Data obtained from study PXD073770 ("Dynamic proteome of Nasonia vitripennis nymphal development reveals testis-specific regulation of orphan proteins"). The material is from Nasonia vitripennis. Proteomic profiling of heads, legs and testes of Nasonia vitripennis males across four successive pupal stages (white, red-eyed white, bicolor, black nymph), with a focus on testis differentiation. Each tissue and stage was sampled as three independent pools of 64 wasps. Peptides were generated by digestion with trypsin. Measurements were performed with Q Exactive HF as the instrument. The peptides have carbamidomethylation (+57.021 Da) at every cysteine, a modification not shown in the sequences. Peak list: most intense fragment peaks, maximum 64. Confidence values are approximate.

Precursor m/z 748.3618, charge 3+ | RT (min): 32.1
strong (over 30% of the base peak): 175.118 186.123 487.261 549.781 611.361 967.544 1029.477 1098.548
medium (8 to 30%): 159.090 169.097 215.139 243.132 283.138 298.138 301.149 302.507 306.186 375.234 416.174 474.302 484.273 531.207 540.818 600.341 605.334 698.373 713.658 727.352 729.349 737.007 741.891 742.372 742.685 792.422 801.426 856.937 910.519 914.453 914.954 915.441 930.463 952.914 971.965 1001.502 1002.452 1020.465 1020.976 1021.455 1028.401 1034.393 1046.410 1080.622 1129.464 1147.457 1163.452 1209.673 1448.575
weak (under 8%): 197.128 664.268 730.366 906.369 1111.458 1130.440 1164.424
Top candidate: GKDDDETSWELGGNKHVTVR, almost certain
Modified residues: none; Chemical formula: C94H147N29O35; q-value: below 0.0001; Order taken from the database: G13-K15, T18-V19
Marked peaks: imm W = 159.090, b(2)-NH3 = 169.097, y(1) = 175.118, b(2) = 186.123, int EL-CO = 215.139, int EL = 243.132, b(3)-H2O = 283.138, b(3) = 301.149, y(5)^2+ = 306.186, y(3) = 375.234, b(4) = 416.174, y(4) = 474.302, y(9)^2+ = 484.273, b(5) = 531.207, y(10)^2+ = 540.818, y(11)^2+ = 605.334, y(5) = 611.361, y(12)^2+ = 698.373, y(19)^3+ = 729.349, y(13)^2+ = 741.891, parent-NH3^3+ = 742.685, y(14)^2+ = 792.422, y(15)^2+ = 856.937, y(8) = 910.519, y(16)^2+ = 914.453, y(16)^2+ M+1 = 914.954, y(9) = 967.544, y(17)^2+ = 971.965, y(18)-H2O^2+ = 1020.465, y(18)-NH3^2+ = 1020.976, y(18)^2+ = 1029.477, b(9) = 1034.393, y(10) = 1080.622, b(10) = 1163.452, y(11) = 1209.673